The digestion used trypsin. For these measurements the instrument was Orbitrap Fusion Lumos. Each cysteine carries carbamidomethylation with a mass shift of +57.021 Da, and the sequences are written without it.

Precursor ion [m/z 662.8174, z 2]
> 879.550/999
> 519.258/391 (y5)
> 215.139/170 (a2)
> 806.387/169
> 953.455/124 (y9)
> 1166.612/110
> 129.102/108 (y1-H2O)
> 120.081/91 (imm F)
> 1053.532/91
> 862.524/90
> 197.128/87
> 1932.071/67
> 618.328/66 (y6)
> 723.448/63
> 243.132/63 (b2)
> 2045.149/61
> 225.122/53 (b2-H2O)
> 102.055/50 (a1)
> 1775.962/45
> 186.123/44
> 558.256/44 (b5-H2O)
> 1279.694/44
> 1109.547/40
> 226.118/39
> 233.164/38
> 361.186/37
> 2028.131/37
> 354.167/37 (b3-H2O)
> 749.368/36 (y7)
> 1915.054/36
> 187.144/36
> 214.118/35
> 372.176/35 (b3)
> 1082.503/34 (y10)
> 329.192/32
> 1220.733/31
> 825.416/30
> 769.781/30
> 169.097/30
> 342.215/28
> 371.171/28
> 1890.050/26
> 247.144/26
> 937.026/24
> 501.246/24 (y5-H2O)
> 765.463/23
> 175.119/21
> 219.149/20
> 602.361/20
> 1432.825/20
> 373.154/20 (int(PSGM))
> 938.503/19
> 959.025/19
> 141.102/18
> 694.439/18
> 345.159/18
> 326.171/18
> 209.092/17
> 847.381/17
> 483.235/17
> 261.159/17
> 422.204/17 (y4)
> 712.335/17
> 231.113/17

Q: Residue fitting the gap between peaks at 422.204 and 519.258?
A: The difference is 97.054, which corresponds to proline (P), residue mass 97.053.

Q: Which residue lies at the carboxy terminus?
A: Residue: lysine (K).

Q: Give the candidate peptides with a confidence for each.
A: ELEFGMVPSGMK (prob. 99%)

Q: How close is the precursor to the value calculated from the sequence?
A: The calculated m/z is 662.8174, so the error is 0.0 ppm.

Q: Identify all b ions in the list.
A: b2 and b3.

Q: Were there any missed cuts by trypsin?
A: Zero.